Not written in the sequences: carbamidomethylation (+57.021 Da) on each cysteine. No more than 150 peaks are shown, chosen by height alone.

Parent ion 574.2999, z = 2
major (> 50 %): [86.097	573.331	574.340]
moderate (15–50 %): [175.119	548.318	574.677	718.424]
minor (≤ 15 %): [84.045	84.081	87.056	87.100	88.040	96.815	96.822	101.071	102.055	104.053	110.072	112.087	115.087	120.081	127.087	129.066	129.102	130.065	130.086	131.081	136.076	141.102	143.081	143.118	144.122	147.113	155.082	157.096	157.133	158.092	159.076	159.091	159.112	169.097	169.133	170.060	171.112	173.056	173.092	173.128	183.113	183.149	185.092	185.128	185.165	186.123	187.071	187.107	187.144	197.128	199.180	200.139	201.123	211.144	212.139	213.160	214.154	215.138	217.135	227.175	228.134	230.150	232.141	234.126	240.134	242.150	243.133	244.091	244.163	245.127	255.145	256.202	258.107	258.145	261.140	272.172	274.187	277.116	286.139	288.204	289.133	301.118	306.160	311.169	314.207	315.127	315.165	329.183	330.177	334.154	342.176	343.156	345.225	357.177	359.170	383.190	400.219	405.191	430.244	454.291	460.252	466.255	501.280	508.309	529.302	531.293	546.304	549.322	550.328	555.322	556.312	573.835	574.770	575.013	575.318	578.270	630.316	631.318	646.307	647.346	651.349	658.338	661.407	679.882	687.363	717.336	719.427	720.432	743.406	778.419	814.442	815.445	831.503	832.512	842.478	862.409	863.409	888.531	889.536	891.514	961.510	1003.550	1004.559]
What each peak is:
- 175.119: y1 +R
- 272.172: y2 +P
- 430.244: y4 +SA
- 501.280: y5 +A
- 630.316: y6 +E
- 743.406: y7 +L
- 814.442: y8 +A
- 961.510: y9 +F
- 334.154: b2 +WF
- 405.191: b3 +A
- 158.092: y1-NH3
- 255.145: y2-NH3
- 306.160: a2
- 84.045: imm(E-H2O)
- 86.097: imm(L/I)
- 102.055: imm(E)
- 112.087: imm(R-NH3)
- 120.081: imm(F)
- 159.091: imm(W)
- 87.100: imm(L/I) M+1
- 631.318: y6 M+1
- 815.445: y8 M+1
Peptide call: WFALEASAPR (prob. 99%)
Modifications: none; Elemental formula: C54H78N14O14; Mass error: +2.7 ppm; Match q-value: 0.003; Observed mass: 1146.585 Da; Cleavage: one end was not made by the enzyme; Order taken from the database: S7-A8

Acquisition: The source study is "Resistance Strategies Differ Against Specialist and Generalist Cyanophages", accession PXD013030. The sample: organism: Synechococcus; treatment: uninfected. Protease used: trypsin. Instrument: Q Exactive (fragmentation by HCD).